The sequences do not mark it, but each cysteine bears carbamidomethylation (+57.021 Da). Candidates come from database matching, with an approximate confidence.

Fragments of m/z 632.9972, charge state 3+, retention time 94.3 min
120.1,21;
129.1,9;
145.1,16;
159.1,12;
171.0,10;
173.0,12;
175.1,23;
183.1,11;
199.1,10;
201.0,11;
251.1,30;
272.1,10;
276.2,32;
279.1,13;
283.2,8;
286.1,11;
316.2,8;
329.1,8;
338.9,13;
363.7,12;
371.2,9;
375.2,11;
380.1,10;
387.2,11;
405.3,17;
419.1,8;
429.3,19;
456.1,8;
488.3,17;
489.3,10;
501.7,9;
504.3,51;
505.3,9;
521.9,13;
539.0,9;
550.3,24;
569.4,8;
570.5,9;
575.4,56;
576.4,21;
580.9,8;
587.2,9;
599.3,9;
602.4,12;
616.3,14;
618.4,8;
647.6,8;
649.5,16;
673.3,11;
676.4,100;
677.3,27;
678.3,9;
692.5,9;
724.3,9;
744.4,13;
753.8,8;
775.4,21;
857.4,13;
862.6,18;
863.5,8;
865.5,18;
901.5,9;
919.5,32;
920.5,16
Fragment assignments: 175.1 y1 +R | 276.2 y2 +T | 405.3 y3 +E | 504.3 y4 +V | 575.4 y5 +A | 676.4 y6 +T | 338.9 y6++ | 775.4 y7 +V | 862.6 y8 +S | 919.5 y9 +G | 279.1 b2 +MF | 380.1 b3 +T | 550.3 b5 +GI | 649.5 b6 +V | 865.5 b8 +TD | 387.2 y3-H2O | 251.1 a2 | 120.1 immonium F | 505.3 y4 isotope | 576.4 y5 isotope | 677.3 y6 isotope | 863.5 y8 isotope | 920.5 y9 isotope
Peptide matches:
* MFTGIVTDIGSVTAVETR | 0.99
Molecular formula: C82H137N21O28S; Error: +1.8 ppm; Explained intensity: 58%; Backbone bonds with an ion: 14 of 17; Residues whose order the peaks leave open: M1-F2, G4-I5, T7-D8

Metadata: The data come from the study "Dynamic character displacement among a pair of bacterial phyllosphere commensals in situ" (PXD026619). The study covers Rhizobium sp. Leaf68 and Sphingomonas sp. Leaf257. The proteins had been digested by trypsin. Spectra were recorded on Orbitrap Fusion using HCD fragmentation. Fragment m/z values are accurate only to about 0.5.